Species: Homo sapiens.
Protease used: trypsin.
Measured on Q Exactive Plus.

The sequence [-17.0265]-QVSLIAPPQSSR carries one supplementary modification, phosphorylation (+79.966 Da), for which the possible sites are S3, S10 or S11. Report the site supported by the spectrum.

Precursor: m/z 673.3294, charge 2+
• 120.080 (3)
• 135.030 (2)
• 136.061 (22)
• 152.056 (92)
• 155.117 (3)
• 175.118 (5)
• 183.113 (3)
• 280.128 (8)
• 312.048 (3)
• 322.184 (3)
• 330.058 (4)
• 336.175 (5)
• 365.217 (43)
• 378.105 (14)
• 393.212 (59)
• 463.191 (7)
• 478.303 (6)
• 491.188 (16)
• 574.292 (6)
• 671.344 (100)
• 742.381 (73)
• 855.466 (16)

On the basis of y6+ at 671.344, y7+ at 742.381 and y8+ at 855.466, the site that fits is S3, not S10. The fragment evidence, y6+ at 671.344, y7+ at 742.381 and y8+ at 855.466, agrees with S3 but not with S11. The modification is assigned to S3: [-17.0265]-QVS[+79.9663]LIAPPQSSR.

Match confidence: firm, 99%
Marked peaks: y1+ = 175.12; a2+ = 183.11; b3-H3PO4+ = 280.13; y6++ = 336.18; b3+ = 378.11; b4-H3PO4+ = 393.21; a4+ = 463.19; b4+ = 491.19; y5+ = 574.29; y6+ = 671.34; y7+ = 742.38; y8+ = 855.47